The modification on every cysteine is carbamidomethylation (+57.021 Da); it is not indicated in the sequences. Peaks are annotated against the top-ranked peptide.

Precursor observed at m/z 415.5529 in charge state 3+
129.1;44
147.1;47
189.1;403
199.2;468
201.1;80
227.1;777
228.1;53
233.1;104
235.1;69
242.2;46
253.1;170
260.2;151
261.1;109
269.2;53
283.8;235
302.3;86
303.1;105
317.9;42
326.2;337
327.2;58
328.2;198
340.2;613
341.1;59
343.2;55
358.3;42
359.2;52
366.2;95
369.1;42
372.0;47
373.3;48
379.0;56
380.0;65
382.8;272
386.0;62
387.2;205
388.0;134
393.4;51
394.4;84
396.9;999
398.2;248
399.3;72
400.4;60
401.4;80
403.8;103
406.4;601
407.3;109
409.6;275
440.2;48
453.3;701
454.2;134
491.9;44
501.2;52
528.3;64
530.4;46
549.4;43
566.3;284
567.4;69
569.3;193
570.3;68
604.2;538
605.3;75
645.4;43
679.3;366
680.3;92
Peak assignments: 253.1 (y2 +PH) | 366.2 (y3 +I) | 453.3 (y4 +S) | 396.9 (b7²⁺) | 440.2 (b8²⁺ +S) | 227.1 (y4²⁺ or b2-H2O) | 283.8 (y5²⁺ or b5²⁺) | 340.2 (y6²⁺ or b6²⁺) | 566.3 (y5 or b5) | 679.3 (b6 or y6) | 409.6 (p-H2O³⁺) | 454.2 (y4 M+1)
Plausible peptides:
1. M[Oxidation]PHSPLISIPH	99%
Modifications: oxidation on M1
Formula: C56H89N15O15S
Precursor mass error: -1.2 ppm
Backbone bonds with an ion: 3 of 10
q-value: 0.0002
Measured neutral mass: 1243.637 Da
Order not fixed by the main ion series: M1-I7, P10-H11

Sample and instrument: Sample details: run type: standard; material: synthetic tryptic peptide pool. Fragment spectra were generated by CID and measured on Orbitrap Fusion ETD. Fragment tolerance: 0.5 m/z. Source: synthetic peptides.